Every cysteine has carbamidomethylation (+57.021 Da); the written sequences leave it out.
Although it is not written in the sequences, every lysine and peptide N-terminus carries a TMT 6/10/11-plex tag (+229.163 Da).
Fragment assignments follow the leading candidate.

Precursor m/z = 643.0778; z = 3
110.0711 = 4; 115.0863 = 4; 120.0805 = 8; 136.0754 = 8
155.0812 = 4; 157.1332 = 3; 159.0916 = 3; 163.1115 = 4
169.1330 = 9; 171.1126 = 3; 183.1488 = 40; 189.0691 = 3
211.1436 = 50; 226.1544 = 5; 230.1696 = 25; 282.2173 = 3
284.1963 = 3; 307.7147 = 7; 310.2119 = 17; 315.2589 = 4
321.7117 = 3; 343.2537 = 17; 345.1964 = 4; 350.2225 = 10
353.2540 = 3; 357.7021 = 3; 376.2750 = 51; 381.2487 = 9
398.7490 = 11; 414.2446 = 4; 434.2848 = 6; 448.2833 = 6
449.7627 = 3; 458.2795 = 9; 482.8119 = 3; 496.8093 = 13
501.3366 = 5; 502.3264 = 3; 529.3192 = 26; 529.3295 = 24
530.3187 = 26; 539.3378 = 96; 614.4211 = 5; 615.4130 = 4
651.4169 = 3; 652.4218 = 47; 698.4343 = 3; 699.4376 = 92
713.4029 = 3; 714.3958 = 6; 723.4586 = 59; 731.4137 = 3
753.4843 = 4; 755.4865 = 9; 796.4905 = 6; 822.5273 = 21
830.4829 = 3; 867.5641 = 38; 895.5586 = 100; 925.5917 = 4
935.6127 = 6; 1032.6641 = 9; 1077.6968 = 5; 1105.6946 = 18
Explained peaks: 895.5586 is b6, 539.3378 is y2, 699.4376 is b4, 723.4586 is y4, 376.2750 is y1, 211.1436 is internal PL, 652.4218 is y3, 183.1488 is internal PL-CO, 867.5641 is a6, 230.1696 is cleaved tag, 529.3295 is b2, 822.5273 is y5, 1105.6946 is b8, 310.2119 is internal VPL, 343.2537 is b1, 381.2487 is internal PLVA, 1032.6641 is y7, 136.0754 is imm(Y), 935.6127 is y6, 796.4905 is b5, 614.4211 is a3, 1077.6968 is a8, 501.3366 is a2, 315.2589 is a1, 155.0812 is internal GP, 284.1963 is internal LVA, 171.1126 is internal IG, 159.0916 is imm(W)
Top hit: LWIGPVPLVALYK - 0.99
Elemental formula: C91[13C]8H157N17[15N]2O19
Theoretical neutral mass: 1926.2112 Da
Precursor error: +0.2 ppm
Intensity explained: 77%
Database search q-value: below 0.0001
Observed mass: 1926.212 Da
Residues the ladder does not order: I3-G4

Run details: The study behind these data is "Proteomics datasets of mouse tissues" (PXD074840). Species sampled: Mus musculus. Experimental condition: strain: C57BL/6N; sex: male and female mixed in TMT set. Protease used: trypsin. Run on Orbitrap Exploris 240, fragmented with HCD.